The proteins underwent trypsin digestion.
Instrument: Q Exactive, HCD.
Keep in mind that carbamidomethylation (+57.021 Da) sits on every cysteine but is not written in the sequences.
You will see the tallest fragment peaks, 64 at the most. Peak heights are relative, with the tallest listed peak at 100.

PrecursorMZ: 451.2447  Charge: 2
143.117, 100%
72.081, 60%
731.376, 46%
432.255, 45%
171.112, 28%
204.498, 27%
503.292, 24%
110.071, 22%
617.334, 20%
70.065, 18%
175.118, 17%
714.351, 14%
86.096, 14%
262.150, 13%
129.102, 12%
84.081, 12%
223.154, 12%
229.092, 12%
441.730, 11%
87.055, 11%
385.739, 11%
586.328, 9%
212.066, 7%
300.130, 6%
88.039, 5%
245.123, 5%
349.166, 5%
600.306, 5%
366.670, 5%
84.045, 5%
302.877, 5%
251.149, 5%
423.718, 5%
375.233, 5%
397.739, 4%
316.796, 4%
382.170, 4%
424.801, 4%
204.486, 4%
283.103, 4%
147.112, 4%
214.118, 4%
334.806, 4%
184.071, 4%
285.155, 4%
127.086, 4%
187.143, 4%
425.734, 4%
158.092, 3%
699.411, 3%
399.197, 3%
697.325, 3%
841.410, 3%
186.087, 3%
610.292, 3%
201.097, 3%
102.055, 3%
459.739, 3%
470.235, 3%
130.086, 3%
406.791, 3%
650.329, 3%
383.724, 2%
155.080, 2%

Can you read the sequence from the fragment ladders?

The precursor m/z of 451.2447 at charge 2+ translates to a neutral mass of 900.475 Da.

y ions, from the C-terminus, starting at water plus a proton (19.018):
y1 175.118: +156.100 = R
y2 262.150: +87.032 = S
y3 375.233: +113.083 = L/I
y4 432.255: +57.022 = G
y5 503.292: +71.037 = A
y6 617.334: +114.042 = N
y7 731.376: +114.042 = N
Interval from the last y ion to the full peptide (MH+): 170.11 = tentatively A + V, or G + L/I, order unknown

b ions: N-terminus first, starting mass one proton (1.007):
b2 171.112: +170.105 = tentatively A + V, or G + L/I, order unknown
b3 285.155: +114.043 = N
b4 399.197: +114.042 = N
b5 470.235: +71.038 = A

These singly charged ions give only part of the sequence: (170.105 Da)NNAGLSR. I and L are not distinguished.

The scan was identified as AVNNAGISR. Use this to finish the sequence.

AV weighs 170.106, for the gap of 170.105.
Calculated mass 900.478 Da; observed 900.475 Da.

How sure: 0.99
Fragment matches: 143.117: a2, 72.081: immonium V, 731.376: y7, 432.255: y4, 171.112: b2, 503.292: y5, 617.334: y6, 175.118: y1, 714.351: y7-NH3, 86.096: immonium L/I, 262.150: y2, 229.092: int. NN, 87.055: immonium N, 300.130: int. NNA, 245.123: y2-NH3, 600.306: y6-NH3, 375.233: y3, 382.170: b4-NH3, 214.118: int. VN, 285.155: b3, 158.092: y1-NH3, 399.197: b4, 186.087: int. NA, 201.097: int. NN-CO, 470.235: b5